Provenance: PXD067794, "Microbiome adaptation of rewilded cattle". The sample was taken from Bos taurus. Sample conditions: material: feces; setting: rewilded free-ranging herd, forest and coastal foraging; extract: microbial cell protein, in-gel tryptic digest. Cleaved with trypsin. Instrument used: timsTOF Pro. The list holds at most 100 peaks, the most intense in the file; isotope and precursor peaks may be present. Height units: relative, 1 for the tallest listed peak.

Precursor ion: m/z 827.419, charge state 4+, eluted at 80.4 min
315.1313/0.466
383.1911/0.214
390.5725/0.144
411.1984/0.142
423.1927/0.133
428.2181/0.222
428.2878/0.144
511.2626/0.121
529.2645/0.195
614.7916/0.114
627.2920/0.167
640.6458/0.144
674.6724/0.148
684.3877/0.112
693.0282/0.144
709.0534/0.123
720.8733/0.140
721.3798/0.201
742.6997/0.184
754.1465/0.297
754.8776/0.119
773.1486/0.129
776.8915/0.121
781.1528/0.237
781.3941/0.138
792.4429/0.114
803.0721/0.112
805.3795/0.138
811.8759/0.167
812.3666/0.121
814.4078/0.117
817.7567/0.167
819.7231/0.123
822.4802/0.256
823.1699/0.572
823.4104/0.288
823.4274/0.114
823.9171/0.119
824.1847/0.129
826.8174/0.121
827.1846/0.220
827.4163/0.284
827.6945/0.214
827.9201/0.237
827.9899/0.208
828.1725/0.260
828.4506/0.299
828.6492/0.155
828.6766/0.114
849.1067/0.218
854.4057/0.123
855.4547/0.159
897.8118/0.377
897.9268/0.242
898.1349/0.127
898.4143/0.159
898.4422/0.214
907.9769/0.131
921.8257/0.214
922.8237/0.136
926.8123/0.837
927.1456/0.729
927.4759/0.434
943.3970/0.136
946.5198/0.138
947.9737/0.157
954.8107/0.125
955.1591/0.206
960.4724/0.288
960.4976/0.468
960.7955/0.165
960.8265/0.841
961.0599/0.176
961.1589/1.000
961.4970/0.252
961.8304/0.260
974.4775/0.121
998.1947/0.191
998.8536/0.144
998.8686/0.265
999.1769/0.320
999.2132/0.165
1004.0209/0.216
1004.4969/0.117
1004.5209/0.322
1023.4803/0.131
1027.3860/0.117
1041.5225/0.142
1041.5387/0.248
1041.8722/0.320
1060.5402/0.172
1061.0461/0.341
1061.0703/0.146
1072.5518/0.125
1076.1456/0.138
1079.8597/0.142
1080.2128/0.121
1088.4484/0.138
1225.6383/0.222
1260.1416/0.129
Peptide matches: {"ANELTSELDTLILVTADHSHVFSFGGYTLR": "90%"}
Formula: C148H228N38O48
Theoretical neutral mass: 3305.6568 Da
Backbone bonds with an ion: 10 of 29
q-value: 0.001
Observed mass: 3305.647 Da
Marked peaks: b3 (315.1313), b4 (428.2181), b5-H2O (511.2626), b5 (529.2645), y28⁴⁺ (781.1528), b22³⁺ (803.0721), y14²⁺ (811.8759), parent-NH3⁴⁺ (823.1699), parent-NH3⁴⁺ M+1 (823.4274), y24³⁺ (897.8118), y16²⁺ (897.9268), y25³⁺ (926.8123), y25³⁺ M+1 (927.1456), y25³⁺ M+2 (927.4759), b18-NH3²⁺ (960.4724), y26³⁺ (960.4976), y26³⁺ M+1 (960.8265), y26³⁺ M+2 (961.1589), y26³⁺ M+3 (961.4970), y27³⁺ (998.1947), y18²⁺ (1004.0209), y18²⁺ M+1 (1004.5209), y19²⁺ (1060.5402), y19²⁺ M+1 (1061.0461), b20-NH3²⁺ (1072.5518)